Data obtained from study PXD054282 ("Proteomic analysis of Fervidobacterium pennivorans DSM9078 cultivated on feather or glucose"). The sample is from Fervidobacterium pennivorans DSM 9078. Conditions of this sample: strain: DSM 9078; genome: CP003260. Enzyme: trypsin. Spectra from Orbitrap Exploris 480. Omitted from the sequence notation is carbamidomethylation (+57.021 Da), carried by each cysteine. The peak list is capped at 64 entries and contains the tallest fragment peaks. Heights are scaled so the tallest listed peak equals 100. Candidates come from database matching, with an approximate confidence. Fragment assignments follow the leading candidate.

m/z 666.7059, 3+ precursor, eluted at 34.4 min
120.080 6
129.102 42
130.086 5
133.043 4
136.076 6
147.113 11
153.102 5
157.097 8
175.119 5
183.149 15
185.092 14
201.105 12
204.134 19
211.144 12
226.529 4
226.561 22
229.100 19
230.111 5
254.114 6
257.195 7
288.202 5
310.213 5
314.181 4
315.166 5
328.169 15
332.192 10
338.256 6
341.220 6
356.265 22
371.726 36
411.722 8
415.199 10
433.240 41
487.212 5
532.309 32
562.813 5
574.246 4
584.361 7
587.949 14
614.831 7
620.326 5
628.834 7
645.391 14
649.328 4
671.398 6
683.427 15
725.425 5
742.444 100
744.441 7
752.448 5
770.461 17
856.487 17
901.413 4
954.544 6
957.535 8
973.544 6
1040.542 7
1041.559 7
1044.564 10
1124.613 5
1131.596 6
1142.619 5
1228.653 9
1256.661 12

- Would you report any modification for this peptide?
  None to report.

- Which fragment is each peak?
  * 147.113 = y1
* 204.134 = y2
* 332.192 = y3
* 433.240 = y4
* 532.309 = y5
* 645.391 = y6
* 742.444 = y7
* 371.726 = y7++
* 856.487 = y8
* 957.535 = y9
* 1044.564 = y10
* 1131.596 = y11
* 1228.653 = y12
* 614.831 = y12++
* 257.195 = b2
* 129.102 = b2++
* 356.265 = b3
* 584.361 = b5
* 683.427 = b6
* 770.461 = b7
* 954.544 = b9
* 1142.619 = b11
* 1256.661 = b12
* 628.834 = b12++
* 130.086 = y1-NH3
* 314.181 = y3-H2O
* 315.166 = y3-NH3
* 725.425 = y7-NH3
* 338.256 = b3-H2O
* 752.448 = b7-H2O
* 1124.613 = b11-H2O
* 562.813 = b11-H2O++
* 620.326 = b12-NH3++
* 157.097 = int. SP-CO
* 183.149 = int. PL-CO
* 185.092 = int. SP
* 201.105 = int. PM-CO
* 211.144 = int. PL
* 229.100 = int. PM
* 310.213 = int. PLV
* 328.169 = int. VPM
* 415.199 = int. PMVS
* 487.212 = int. PSSTN

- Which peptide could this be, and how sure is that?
  KKVPMVSPSSTNPLVTQGK
Match probability: 99%

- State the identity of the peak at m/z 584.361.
  m/z 584.361 represents b5, namely the first 5 residues (KKVPM), charge 1+.

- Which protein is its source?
  Amino acid/amide ABC transporter substrate-binding protein, HAAT family (Ferpe_1498, H9UDH4), residues 110 to 128.